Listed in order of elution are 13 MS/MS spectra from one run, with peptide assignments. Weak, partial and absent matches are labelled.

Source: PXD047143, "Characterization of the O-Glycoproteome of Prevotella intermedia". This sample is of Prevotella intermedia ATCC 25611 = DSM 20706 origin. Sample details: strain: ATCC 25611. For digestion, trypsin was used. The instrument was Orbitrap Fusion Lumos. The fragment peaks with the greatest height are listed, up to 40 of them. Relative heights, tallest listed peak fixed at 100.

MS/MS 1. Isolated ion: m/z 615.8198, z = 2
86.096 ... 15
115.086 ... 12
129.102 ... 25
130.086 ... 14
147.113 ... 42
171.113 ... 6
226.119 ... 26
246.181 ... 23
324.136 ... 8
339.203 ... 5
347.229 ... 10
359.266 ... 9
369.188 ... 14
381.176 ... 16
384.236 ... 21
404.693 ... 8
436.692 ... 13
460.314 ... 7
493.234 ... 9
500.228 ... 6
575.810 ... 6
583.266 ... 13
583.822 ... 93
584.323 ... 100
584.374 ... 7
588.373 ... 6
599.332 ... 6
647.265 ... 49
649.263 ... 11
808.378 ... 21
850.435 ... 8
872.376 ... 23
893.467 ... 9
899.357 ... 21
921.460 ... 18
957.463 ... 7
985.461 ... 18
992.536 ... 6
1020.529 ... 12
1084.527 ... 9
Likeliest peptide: [Delta:H(2)C(2)]-RADMM[Oxidation]PQLVK
Probability correct: 0.65
Explained peaks:
y1: 147.11
y2: 246.18
y3: 359.27
y5: 584.37
b3: 369.19
b4: 500.23
b5: 647.27
b5(2+): 324.14
b7: 872.38
b7(2+): 436.69
b8: 985.46
b8(2+): 493.23
b9: 1084.53
y1-H2O: 129.10
y1-NH3: 130.09
b5-CH4SO: 583.27
b7-CH4SO: 808.38
b8-CH4SO: 921.46
b9-CH4SO: 1020.53
a8: 957.46
precursor-CH4SO(2+): 583.82
int(PQL): 339.20
immonium L/I: 86.10
precursor-CH4SO(2+) iso1: 584.32

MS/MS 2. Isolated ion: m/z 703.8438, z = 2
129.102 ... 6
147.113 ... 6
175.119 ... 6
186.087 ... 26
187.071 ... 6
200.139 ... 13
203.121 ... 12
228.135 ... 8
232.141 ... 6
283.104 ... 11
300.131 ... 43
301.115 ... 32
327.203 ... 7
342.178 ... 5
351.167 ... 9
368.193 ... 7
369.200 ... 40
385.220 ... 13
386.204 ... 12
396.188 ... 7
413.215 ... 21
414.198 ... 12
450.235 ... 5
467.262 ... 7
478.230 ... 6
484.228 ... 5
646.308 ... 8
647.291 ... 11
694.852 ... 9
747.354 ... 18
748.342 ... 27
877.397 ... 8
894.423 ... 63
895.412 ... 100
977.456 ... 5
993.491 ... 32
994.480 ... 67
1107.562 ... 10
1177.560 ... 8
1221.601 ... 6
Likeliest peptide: ANNLVFTYN[Deamidated]HGR
Probability correct: 0.99
Explained peaks:
y1: 175.12
y2: 232.14
y3: 369.20
y4: 484.23
y5: 647.29
y6: 748.34
y7: 895.41
y8: 994.48
y9: 1107.56
y10: 1221.60
b2: 186.09
b3: 300.13
b4: 413.22
y7-H2O: 877.40
y8-NH3: 977.46
b3-NH3: 283.10
b4-NH3: 396.19
a4: 385.22
int(NL-CO): 200.14
int(NL): 228.14
int(NLV): 327.20
int(NNL): 342.18

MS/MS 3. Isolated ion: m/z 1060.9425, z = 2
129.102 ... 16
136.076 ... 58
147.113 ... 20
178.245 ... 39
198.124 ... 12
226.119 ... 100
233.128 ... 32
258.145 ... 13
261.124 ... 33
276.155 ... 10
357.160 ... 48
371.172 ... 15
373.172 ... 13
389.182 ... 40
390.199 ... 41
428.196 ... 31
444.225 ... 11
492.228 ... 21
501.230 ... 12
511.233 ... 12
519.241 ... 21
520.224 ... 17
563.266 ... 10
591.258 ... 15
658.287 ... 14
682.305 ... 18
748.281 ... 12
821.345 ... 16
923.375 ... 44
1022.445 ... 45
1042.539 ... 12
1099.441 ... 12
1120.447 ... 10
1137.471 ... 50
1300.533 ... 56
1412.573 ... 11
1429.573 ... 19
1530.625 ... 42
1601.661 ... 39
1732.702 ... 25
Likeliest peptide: YPQMATEYDVN[Ammonia-loss]GSYENEK
Probability correct: 0.70
Explained peaks:
y1: 147.11
y2: 276.16
y3: 390.20
y4: 519.24
y5: 682.31
y8: 923.38
y9: 1022.45
y10: 1137.47
y11: 1300.53
y12: 1429.57
y13: 1530.63
y14: 1601.66
y15: 1732.70
b2: 261.12
b3: 389.18
b4: 520.22
b5: 591.26
b7: 821.35
b9: 1099.44
y1-H2O: 129.10
y2-H2O: 258.15
y3-NH3: 373.17
y4-H2O: 501.23
y10-NH3: 1120.45
b3-H2O: 371.17
a2: 233.13
a4: 492.23
a5: 563.27
int(PQ-CO): 198.12
int(PQ): 226.12
int(PQM): 357.16
int(PQMA): 428.20
int(PQMATE): 658.29
immonium Y: 136.08

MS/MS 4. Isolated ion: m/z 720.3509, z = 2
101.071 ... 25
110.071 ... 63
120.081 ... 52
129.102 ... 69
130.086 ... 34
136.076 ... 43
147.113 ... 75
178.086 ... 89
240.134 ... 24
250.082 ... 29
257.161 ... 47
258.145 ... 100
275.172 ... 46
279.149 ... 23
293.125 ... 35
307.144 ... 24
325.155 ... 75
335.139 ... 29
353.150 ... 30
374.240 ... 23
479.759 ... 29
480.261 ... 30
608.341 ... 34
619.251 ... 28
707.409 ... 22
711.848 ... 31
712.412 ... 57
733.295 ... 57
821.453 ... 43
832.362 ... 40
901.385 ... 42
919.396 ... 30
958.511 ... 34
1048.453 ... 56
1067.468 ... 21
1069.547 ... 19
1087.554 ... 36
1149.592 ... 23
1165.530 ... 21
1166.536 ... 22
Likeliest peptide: [Acetyl]-YFEHNVSFVQK
Probability correct: 0.85
Explained peaks:
y1: 147.11
y2: 275.17
y3: 374.24
y5: 608.34
y6: 707.41
y7: 821.45
y8: 958.51
y8(2+): 479.76
y9: 1087.55
b2: 353.15
b4: 619.25
b5: 733.30
b6: 832.36
b7: 919.40
b9: 1165.53
y1-H2O: 129.10
y1-NH3: 130.09
y2-H2O: 257.16
y2-NH3: 258.15
y9-H2O: 1069.55
b2-H2O: 335.14
b7-H2O: 901.39
b8-H2O: 1048.45
a1: 178.09
a2: 325.16
immonium Q: 101.07
immonium H: 110.07
immonium F: 120.08
immonium Y: 136.08
y8(2+) iso1: 480.26
b9 iso1: 1166.54

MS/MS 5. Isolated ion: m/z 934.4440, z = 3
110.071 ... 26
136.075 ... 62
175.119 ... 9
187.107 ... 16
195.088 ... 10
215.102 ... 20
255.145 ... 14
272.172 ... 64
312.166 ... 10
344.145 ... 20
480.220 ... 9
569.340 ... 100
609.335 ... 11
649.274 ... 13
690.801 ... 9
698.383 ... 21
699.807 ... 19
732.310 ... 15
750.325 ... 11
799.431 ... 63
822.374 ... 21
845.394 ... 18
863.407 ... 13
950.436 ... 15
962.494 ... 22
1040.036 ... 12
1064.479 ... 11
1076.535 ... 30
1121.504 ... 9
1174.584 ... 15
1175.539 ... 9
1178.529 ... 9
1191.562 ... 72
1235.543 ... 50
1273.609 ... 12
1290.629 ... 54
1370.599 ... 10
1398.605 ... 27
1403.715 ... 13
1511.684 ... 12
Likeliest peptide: GYH[Carbamidomethyl]YATLSGGGNYLVDNYTEPTVPR
Probability correct: 0.70
Explained peaks:
y1: 175.12
y2: 272.17
y5: 569.34
y6: 698.38
y7: 799.43
y8: 962.49
y9: 1076.54
y10: 1191.56
y11: 1290.63
y12: 1403.72
b5: 649.27
b6: 750.33
b7: 863.41
b8: 950.44
b10: 1064.48
b11: 1121.50
b12: 1235.54
b13: 1398.61
b13(2+): 699.81
b14: 1511.68
y2-NH3: 255.15
y11-NH3: 1273.61
b6-H2O: 732.31
b7-H2O: 845.39
b13-H2O(2+): 690.80
int(VD-CO): 187.11
int(VD): 215.10
immonium H: 110.07
immonium Y: 136.08

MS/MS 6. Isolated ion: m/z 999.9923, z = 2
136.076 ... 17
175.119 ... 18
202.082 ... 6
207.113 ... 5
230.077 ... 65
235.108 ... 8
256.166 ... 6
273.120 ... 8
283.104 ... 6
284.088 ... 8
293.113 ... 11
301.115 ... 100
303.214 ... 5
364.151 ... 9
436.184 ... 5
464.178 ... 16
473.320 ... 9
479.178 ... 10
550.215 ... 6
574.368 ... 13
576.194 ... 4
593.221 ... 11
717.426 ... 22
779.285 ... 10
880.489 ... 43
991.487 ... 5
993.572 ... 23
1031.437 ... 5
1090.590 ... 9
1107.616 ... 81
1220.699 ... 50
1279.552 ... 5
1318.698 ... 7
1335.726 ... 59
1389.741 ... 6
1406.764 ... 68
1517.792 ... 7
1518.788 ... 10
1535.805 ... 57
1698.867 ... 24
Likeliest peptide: NDAYEADINLYE[Methyl]TGLKR
Probability correct: 0.90
Explained peaks:
y1: 175.12
y2: 303.21
y4: 473.32
y5: 574.37
y6: 717.43
y7: 880.49
y8: 993.57
y9: 1107.62
y10: 1220.70
y11: 1335.73
y12: 1406.76
y13: 1535.81
y14: 1698.87
b2: 230.08
b3: 301.12
b4: 464.18
b5: 593.22
b7: 779.29
y9-NH3: 1090.59
y11-NH3: 1318.70
y12-NH3: 1389.74
y13-H2O: 1517.79
y13-NH3: 1518.79
b3-H2O: 283.10
b3-NH3: 284.09
b5-NH3: 576.19
a2: 202.08
a3: 273.12
a4: 436.18
precursor-NH3(2+): 991.49
int(AY-CO): 207.11
int(AY): 235.11
int(YE): 293.11
int(AYE): 364.15
int(DAYE): 479.18
immonium Y: 136.08

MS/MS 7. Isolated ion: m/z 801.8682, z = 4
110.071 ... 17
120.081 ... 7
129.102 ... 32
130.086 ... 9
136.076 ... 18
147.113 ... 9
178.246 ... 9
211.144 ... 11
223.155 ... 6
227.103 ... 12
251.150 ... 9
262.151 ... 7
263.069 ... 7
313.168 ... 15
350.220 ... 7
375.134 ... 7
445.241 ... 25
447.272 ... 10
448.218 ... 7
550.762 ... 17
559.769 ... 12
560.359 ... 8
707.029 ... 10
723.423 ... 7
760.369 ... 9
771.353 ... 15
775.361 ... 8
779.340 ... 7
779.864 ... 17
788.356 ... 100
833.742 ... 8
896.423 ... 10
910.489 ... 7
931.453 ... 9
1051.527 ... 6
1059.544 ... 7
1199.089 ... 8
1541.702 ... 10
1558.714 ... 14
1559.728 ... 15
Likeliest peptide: MDQSM[Oxidation]VTDYPLVHIPEVDW[Oxidation]KPENGESR
Probability correct: 0.25
Not ruled out: M[Oxidation]DQSMVTDYPLVHIPEVDW[Oxidation]KPENGESR (prob. 0.15)
Explained peaks (best match):
y2: 262.15
y4: 448.22
y7: 788.36
y9(2+): 559.77
y13: 1558.71
y13(2+): 779.86
y18(2+): 1059.54
b3: 375.13
y9-H2O(2+): 550.76
y13-NH3: 1541.70
y13-NH3(2+): 771.35
y15-NH3(2+): 896.42
int(PL): 211.14
int(HI-CO): 223.16
int(PE): 227.10
int(HI): 251.15
int(LVH): 350.22
int(PLVH): 447.27
int(PLVHI): 560.36
immonium H: 110.07
immonium Y: 136.08
y13 iso1: 1559.73

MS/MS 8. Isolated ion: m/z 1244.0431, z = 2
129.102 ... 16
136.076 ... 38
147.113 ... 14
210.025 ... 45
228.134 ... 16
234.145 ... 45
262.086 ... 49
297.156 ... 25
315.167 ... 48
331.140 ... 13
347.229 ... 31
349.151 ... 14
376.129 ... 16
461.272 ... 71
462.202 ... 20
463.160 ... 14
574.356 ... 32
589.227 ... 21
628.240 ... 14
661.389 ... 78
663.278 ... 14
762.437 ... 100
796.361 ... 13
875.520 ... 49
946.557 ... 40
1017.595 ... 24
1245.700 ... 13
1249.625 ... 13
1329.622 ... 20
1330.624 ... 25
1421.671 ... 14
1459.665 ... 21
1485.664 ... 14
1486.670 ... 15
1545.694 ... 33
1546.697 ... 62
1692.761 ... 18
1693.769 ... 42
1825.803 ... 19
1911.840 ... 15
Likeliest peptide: no confident match

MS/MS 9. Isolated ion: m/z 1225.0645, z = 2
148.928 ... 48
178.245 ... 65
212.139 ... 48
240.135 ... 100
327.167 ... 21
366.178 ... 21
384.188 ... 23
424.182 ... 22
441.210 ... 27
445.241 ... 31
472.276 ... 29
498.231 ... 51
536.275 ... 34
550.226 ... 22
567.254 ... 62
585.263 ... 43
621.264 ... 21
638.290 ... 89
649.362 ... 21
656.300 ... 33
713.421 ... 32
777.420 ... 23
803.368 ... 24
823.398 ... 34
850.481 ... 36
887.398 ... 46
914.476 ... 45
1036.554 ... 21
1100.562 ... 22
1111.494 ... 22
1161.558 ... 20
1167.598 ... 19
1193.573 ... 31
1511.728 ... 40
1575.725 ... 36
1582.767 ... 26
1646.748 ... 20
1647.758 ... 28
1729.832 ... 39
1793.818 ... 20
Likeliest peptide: [Delta:H(2)C(2)]-VNSGGGSAFASEQMWHQIM[Oxidation]ELK
Probability correct: 0.90
Explained peaks:
y4: 536.28
y5: 649.36
y6: 777.42
y7: 914.48
y8: 1100.56
y12: 1575.73
b2: 240.14
b3: 327.17
b4: 384.19
b5: 441.21
b6: 498.23
b7: 585.26
b8: 656.30
b9: 803.37
y4-CH4SO: 472.28
y6-CH4SO: 713.42
y7-CH4SO: 850.48
y8-CH4SO: 1036.55
y9-CH4SO: 1167.60
y12-CH4SO: 1511.73
y13-CH4SO: 1582.77
y14-CH4SO: 1729.83
b4-H2O: 366.18
b5-NH3: 424.18
b7-H2O: 567.25
b8-H2O: 638.29
a2: 212.14

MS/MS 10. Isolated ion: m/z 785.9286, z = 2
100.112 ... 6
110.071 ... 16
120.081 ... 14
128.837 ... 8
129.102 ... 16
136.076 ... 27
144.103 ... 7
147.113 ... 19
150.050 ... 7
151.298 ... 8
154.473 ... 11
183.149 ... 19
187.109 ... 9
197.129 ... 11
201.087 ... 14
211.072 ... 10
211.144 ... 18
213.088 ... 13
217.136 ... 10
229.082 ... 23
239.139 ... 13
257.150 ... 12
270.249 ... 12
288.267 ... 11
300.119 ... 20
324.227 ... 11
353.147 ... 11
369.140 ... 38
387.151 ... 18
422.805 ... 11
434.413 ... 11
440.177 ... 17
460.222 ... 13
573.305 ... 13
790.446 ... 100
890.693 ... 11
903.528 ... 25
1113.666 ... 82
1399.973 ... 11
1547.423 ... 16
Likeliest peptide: [Acetyl]-GEASAPIIPSFQIAK
Probability correct: 0.85
Explained peaks:
y1: 147.11
y7: 790.45
y8: 903.53
y10: 1113.67
b2: 229.08
b3: 300.12
b4: 387.15
y1-H2O: 129.10
b2-H2O: 211.07
b4-H2O: 369.14
b5-H2O: 440.18
a2: 201.09
int(PI-CO): 183.15
int(PI): 211.14
int(PII): 324.23
int(PSFQ): 460.22
int(PSFQI): 573.31
immonium F: 120.08

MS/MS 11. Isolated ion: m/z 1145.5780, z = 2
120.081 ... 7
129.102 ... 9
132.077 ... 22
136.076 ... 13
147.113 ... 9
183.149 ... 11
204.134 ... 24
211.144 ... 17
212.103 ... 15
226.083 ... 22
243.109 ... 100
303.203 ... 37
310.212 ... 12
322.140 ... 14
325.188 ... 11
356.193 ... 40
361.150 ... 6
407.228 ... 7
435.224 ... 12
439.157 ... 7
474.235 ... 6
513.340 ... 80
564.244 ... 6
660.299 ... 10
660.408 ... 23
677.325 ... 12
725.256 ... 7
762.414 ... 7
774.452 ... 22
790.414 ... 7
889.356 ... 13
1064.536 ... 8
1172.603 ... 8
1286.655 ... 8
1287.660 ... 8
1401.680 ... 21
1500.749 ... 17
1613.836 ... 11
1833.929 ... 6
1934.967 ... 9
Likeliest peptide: NQITGYLVDND[Dehydrated]GMINFPIVGK
Probability correct: 0.80
Explained peaks:
y1: 147.11
y2: 204.13
y3: 303.20
y5: 513.34
y6: 660.41
y7: 774.45
y12: 1286.66
y13: 1401.68
y14: 1500.75
y15: 1613.84
y17: 1833.93
y18: 1934.97
b2: 243.11
b3: 356.19
b6: 677.33
b7: 790.41
y1-H2O: 129.10
b2-NH3: 226.08
b6-NH3: 660.30
a7: 762.41
int(PI-CO): 183.15
int(PI): 211.14
int(PIV): 310.21
int(TGY): 322.14
int(ITGY): 435.22
immonium F: 120.08
immonium Y: 136.08
y12 iso1: 1287.66

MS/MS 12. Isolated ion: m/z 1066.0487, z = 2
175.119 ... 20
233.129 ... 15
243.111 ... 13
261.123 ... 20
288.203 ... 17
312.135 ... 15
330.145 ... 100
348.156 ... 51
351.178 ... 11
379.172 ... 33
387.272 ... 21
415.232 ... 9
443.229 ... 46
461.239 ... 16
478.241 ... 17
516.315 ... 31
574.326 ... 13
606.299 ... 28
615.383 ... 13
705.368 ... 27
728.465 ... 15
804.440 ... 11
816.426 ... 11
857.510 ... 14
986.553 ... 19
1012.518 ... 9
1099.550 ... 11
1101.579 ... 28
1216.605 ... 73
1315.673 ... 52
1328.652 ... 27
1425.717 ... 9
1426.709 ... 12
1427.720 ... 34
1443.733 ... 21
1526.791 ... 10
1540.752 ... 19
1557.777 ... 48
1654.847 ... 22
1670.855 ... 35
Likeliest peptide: [Acetyl]-AFSILNQVDDEELVEVIR
Probability correct: 0.85
Explained peaks:
y1: 175.12
y2: 288.20
y3: 387.27
y4: 516.32
y5: 615.38
y6: 728.47
y7: 857.51
y8: 986.55
y9: 1101.58
y10: 1216.61
y11: 1315.67
y12: 1443.73
y13: 1557.78
y14: 1670.86
b2: 261.12
b3: 348.16
b4: 461.24
b5: 574.33
b7: 816.43
y12-H2O: 1425.72
y12-NH3: 1426.71
y13-NH3: 1540.75
b2-H2O: 243.11
b3-H2O: 330.15
b4-H2O: 443.23
b9-H2O: 1012.52
a2: 233.13

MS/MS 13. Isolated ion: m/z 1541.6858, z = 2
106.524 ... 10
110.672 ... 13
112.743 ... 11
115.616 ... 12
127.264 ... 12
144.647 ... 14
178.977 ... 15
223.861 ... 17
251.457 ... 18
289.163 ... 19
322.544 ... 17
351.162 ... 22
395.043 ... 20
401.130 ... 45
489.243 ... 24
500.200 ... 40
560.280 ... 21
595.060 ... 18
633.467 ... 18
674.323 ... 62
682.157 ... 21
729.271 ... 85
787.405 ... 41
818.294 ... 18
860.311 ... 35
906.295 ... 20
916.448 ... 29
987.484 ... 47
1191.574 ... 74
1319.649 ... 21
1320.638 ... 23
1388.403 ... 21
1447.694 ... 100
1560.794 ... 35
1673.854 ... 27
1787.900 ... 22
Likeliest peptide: no reliable match